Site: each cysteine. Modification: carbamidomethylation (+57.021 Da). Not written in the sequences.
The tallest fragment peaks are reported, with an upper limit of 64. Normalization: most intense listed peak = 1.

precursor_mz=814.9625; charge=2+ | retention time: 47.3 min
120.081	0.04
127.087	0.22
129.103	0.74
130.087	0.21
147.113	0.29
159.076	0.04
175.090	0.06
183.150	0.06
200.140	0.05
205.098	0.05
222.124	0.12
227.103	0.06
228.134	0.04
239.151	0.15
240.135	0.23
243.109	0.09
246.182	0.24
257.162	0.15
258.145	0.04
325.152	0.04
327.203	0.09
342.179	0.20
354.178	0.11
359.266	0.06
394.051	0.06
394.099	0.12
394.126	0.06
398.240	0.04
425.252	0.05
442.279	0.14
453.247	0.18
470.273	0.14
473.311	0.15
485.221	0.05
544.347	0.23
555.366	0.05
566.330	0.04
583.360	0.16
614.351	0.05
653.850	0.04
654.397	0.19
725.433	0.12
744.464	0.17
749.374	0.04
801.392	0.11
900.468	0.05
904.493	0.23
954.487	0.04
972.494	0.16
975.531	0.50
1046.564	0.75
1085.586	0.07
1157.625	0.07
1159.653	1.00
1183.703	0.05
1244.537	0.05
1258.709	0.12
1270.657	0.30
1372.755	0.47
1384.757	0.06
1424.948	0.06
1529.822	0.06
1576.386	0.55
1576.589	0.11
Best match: KQNVLAACSIANIVK
Est. probability: 99%
Elemental formula: C70H125N21O21S
Mass error: +1.5 ppm
Intensity explained: 76%
Bonds covered: 12 of 14
Protein: T-complex protein 1 subunit alpha (A0A3Q0KCS6)
Protein positions: 16-30
Order taken from the database: K1-Q2, N3-V4
What each peak is: 147.11 y1 +K, 246.18 y2 +V, 359.27 y3 +I, 473.31 y4 +N, 544.35 y5 +A, 744.46 y7 +SI, 904.49 y8 +C, 975.53 y9 +A, 1046.56 y10 +A, 1159.65 y11 +L, 1372.76 y13 +NV, 257.16 b2 +KQ, 470.27 b4 +NV, 583.36 b5 +L, 654.40 b6 +A, 725.43 b7 +A, 972.49 b9 +CS, 1085.59 b10 +I, 1270.66 b12 +AN, 129.10 y1-18, 130.09 y1-17, 239.15 b2-18, 240.14 b2-17, 354.18 b3-17, 453.25 b4-17, 566.33 b5-17, 954.49 b9-18, 442.28 a4, 555.37 a5, 200.14 int. NI-28, 228.13 int. NI, 243.11 int. QN, 327.20 int. NVL, 342.18 int. QNV, 398.24 int. NVLA

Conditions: Origin (species): Schistosoma mansoni. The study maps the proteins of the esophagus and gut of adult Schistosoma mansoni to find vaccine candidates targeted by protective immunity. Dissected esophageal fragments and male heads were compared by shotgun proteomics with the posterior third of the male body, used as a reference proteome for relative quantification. Conditions of this sample: material: esophageal fragment; time: adult, 45 days after mouse infection. Peptides were produced with trypsin as the protease.